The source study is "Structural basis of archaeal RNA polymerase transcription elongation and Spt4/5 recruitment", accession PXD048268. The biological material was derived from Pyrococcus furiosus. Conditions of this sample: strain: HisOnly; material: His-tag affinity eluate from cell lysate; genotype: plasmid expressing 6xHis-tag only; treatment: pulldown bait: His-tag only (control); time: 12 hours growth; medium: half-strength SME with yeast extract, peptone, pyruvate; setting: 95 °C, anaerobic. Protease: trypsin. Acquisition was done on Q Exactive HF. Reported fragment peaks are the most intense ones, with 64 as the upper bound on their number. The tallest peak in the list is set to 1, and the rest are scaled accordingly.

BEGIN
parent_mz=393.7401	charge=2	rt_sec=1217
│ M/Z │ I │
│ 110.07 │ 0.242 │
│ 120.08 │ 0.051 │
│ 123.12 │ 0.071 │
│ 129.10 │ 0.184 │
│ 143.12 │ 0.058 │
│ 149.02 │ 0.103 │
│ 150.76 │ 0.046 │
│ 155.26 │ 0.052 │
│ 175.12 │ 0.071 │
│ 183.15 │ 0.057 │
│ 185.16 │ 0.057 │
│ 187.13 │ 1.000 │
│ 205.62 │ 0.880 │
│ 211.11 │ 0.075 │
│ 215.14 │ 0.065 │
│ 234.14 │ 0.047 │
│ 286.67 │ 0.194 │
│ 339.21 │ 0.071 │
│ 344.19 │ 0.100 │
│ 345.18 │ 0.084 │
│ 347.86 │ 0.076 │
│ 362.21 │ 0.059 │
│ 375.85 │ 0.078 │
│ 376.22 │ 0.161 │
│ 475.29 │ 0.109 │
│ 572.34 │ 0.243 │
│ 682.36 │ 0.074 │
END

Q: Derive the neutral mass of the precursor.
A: M = (m/z − 1.00728) × 2 = 785.466 Da.

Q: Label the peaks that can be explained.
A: {"y1-H2O": 129.10, "b2": 215.14, "y2": 234.14, "y5++": 286.67, "PLQ internal": 339.21, "y3-H2O": 344.19, "y3-NH3": 345.18, "y3": 362.21, "y4": 475.29, "y5": 572.34}

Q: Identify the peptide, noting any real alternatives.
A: TLPLQSK
Estimated probability: 99%
Lower-ranked matches: none

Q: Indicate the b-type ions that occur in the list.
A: b2.